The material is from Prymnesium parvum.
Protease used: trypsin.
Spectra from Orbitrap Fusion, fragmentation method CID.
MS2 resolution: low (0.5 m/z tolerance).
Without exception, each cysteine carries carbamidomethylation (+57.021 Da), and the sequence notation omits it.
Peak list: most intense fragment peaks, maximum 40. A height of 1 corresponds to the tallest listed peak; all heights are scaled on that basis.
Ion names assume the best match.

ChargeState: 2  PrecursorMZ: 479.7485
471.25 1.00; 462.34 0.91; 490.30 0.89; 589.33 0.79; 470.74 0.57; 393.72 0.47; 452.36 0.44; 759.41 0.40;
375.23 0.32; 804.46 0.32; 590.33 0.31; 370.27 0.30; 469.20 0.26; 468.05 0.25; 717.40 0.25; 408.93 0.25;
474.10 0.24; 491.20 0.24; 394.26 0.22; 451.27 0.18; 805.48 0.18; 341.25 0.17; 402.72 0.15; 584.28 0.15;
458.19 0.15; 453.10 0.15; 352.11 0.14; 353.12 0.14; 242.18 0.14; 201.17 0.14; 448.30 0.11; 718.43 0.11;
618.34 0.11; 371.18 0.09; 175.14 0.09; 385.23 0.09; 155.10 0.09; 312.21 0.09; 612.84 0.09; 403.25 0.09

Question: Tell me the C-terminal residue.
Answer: R, that is, arginine.

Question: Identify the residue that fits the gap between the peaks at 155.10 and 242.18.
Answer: The interval measures 87.08 and matches serine (S), residue mass 87.03.

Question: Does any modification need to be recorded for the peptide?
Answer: No modification to report.

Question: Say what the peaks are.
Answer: 175.14 = y1, 375.23 = y3, 490.30 = y4, 589.33 = y5, 717.40 = y6, 804.46 = y7, 402.72 = y7^2, 155.10 = b2, 242.18 = b3, 370.27 = b4, 469.20 = b5, 584.28 = b6, 352.11 = b4-H2O, 451.27 = b5-H2O or y8^2, 470.74 = parent-H2O^2, 371.18 = b4 M+1, 491.20 = y4 M+1, 590.33 = y5 M+1, 718.43 = y6 M+1, 805.48 = y7 M+1

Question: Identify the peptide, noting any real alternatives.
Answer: GPSQVDSLR (99%)

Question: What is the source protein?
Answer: Protein kinase domain-containing protein (AB1Y20_017668, A0AB34JP28), residues 575 to 583.

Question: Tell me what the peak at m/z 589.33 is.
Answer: m/z 589.33 is due to y5, that is, the last 5 residues (VDSLR), charge 1+.